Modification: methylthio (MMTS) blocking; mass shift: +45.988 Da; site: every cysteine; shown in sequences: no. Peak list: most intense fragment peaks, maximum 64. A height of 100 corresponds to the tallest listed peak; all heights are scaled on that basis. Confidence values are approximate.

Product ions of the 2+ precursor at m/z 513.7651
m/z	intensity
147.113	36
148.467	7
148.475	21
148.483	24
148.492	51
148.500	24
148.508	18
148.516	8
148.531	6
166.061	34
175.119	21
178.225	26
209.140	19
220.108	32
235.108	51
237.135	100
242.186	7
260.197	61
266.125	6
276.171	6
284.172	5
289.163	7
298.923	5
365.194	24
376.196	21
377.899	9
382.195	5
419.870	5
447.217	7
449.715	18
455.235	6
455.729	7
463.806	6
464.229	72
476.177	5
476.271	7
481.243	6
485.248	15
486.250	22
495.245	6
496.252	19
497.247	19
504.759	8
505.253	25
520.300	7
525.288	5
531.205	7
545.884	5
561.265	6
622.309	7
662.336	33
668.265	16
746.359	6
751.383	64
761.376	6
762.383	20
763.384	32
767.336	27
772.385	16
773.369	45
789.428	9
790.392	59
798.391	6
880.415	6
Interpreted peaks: 147.113 is y1; 260.197 is y2; 476.271 is y4; 662.336 is y6; 790.392 is y7; 464.229 is y8^2+; 237.135 is b2; 365.194 is b3; 767.336 is b7; 880.415 is b8; 242.186 is y2-18; 772.385 is y7-18; 773.369 is y7-17; 209.140 is a2; 504.759 is p-18^2+; 505.253 is p-17^2+; 266.125 is internal HQ
Best match: VHQGETDLK, probability 0.99
PTMs: none; Theoretical neutral mass: 1025.5142 Da; Intensity explained: 43%; Cleavages seen: 6 of 8; Organism: Mus musculus; Peptide ends: one end was not made by the enzyme; Stretches of unproven order: G4-E5, T6-D7

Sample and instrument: The material is from Mus musculus. The sample was digested using trypsin. Fragmentation method: HCD.